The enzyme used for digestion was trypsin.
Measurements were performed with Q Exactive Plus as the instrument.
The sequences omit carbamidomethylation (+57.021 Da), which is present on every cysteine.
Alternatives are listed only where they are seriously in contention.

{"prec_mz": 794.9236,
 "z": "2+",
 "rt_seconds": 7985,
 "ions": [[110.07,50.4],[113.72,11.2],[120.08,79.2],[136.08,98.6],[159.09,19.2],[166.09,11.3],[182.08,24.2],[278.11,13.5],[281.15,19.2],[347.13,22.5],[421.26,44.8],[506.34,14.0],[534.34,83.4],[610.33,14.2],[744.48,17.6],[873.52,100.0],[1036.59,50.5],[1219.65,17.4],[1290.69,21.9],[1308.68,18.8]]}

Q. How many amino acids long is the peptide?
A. Number of residues: 14.

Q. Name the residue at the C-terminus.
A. Tyrosine, i.e. Y.

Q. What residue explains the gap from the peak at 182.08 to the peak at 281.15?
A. The gap amounts to 99.07; the matching residue is valine (V) at residue mass 99.07.

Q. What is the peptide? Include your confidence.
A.
1. ALVHLPLEYNSAVY | 0.99

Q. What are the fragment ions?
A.
| m/z | ion |
|---|---|
| 182.08 | y1 +Y |
| 281.15 | y2 +V |
| 421.26 | b4 |
| 534.34 | b5 +L |
| 744.48 | b7 +PL |
| 873.52 | b8 +E |
| 1036.59 | b9 +Y |
| 1308.68 | b12 +NSA |
| 1219.65 | b11-H2O |
| 610.33 | b11-H2O²⁺ |
| 1290.69 | b12-H2O |
| 506.34 | a5 |
| 278.11 | internal-YN |
| 110.07 | imm H |
| 136.08 | imm Y |

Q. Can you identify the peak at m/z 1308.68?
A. Peak at m/z 1308.68, assigned b12: the first 12 residues (ALVHLPLEYNSA), charge 1+.